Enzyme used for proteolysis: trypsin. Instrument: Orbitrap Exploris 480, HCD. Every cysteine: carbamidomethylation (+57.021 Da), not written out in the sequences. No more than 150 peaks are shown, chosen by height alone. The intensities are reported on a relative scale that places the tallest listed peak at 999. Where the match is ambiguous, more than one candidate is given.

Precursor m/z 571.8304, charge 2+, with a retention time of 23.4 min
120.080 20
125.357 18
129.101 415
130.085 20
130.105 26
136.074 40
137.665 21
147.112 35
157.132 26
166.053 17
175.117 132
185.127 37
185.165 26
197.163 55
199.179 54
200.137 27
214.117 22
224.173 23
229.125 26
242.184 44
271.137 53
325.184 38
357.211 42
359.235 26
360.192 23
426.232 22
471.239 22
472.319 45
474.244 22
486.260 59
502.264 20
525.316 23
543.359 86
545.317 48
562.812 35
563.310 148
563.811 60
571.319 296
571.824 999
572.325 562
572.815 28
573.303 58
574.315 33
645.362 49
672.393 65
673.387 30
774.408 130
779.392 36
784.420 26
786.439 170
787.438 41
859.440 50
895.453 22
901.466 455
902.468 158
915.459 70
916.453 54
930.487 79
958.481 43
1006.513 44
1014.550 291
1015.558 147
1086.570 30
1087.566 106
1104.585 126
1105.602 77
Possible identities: {"KLDNEALLAR": "99%"}
Bond coverage: 8 of 9
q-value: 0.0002
Neutral mass: 1141.646 Da
Marked peaks:
157.13,int(AL-CO)
175.12,y1
185.13,int(AL)
224.17,b2-H2O
229.13,y2-NH3
242.18,b2
357.21,b3
359.24,y3
472.32,y4
543.36,y5
563.31,p-NH3 2+
563.81,p-NH3 2+ isotope
571.82,p 2+
572.33,p 2+ isotope
672.39,y6
784.42,b7
786.44,y7
787.44,y7 isotope
901.47,y8
902.47,y8 isotope
1014.55,y9
1015.56,y9 isotope